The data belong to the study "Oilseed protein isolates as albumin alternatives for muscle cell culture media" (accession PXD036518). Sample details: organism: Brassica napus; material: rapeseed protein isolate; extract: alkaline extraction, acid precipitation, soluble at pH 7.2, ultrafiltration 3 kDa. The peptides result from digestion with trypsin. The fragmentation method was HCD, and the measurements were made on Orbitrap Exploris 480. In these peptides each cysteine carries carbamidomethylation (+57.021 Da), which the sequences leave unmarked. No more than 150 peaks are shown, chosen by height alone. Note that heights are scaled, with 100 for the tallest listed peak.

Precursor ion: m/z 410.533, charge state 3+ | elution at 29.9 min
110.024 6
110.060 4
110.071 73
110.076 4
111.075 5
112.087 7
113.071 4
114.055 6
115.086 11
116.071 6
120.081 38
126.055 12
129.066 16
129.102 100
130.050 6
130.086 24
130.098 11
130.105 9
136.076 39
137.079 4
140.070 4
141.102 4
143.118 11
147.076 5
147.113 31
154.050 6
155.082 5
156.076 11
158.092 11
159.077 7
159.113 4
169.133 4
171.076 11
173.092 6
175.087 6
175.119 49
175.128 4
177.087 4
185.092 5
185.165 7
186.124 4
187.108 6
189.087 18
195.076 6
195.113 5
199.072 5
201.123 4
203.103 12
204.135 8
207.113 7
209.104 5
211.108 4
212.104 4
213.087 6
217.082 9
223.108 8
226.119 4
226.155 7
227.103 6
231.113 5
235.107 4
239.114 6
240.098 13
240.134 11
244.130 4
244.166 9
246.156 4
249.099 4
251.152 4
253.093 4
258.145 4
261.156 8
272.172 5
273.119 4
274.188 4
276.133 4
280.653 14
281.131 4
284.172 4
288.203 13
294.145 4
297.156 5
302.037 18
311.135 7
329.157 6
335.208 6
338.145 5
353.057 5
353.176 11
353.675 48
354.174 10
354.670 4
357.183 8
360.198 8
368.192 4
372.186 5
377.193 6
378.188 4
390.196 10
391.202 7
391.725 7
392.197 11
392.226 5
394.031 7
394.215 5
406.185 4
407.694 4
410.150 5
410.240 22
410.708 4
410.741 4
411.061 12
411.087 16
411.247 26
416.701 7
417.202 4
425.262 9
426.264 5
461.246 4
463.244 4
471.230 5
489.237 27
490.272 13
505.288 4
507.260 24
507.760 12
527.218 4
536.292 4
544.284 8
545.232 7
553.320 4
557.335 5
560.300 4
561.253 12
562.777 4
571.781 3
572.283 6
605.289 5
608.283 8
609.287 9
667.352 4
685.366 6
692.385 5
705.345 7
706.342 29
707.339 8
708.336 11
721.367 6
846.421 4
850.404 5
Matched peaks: 175.119 = y1 +R, 246.156 = y2 +A, 360.198 = y3 +N, 489.237 = y4 +E, 685.366 = y6 +PV, 507.260 = y9++ +GRD, 571.781 = y10++ +E, 217.082 = b2 +SE, 545.232 = b5 +GRD, 273.119 = b5++, 158.092 = y1-NH3, 471.230 = y4-H2O, 667.352 = y6-H2O, 562.777 = y10-H2O++, 199.072 = b2-H2O, 527.218 = b5-H2O, 189.087 = a2, 112.087 = R-NH3 immonium, 507.760 = y9++ M+1
Sequence: SEGRDPVENAR (prob. 95%)
Formula: C48H80N18O20
Matched intensity: 15%
Cleavages seen: 7 of 10
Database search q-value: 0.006
Observed mass: 1228.577 Da
Order not shown by the fragments: G3-D5, P6-V7